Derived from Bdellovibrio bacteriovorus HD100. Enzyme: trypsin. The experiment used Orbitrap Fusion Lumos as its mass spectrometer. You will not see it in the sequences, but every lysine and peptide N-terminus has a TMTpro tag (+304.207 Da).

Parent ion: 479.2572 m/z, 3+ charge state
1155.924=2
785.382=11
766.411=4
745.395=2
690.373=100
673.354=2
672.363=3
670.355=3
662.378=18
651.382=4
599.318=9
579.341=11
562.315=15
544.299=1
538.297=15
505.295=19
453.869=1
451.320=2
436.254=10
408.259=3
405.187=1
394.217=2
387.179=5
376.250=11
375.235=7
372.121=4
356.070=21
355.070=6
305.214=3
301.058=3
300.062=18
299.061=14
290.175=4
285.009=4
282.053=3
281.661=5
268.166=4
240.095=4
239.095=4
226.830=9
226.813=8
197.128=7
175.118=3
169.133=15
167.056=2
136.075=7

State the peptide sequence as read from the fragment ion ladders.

The precursor's neutral mass is 1434.750 Da, given m/z 479.2572 and charge 3+.

y ions in order from the C-terminus, measured from water plus a proton (19.018):
y1 175.118: +156.100 = R
y3 375.235: +200.117 = possibly L/I + S, or T + V
y4 538.297: +163.062 = Y
y5 651.382: +113.085 = L/I
y6 766.411: +115.029 = D
From the end of the y ladder to the whole peptide (MH+): 669.35 = a gap, not read here

b series, N-terminal end first, starting from the mass of a proton (1.007):
b1 436.254: +435.247 = M with the terminal +304.21
b2 599.318: +163.064 = Y
b3 670.355: +71.037 = A
b4 785.382: +115.027 = D

From these steps alone: MYADLY[200.117]R. Each L may be isoleucine.

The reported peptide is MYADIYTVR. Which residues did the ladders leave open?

200.117 = TV (calculated 200.116)
The whole peptide comes to 1434.750 Da, against 1434.750 measured.

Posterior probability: 99%
Annotation: y4+ (538.297) | b4+ (785.382) | b1+ (436.254) | b2+ (599.318) | imm Y (136.075) | y3+ (375.235) | y6+ (766.411) | y5+ (651.382) | tag ion (305.214) | y1+ (175.118) | b3+ (670.355) | a1+ (408.259)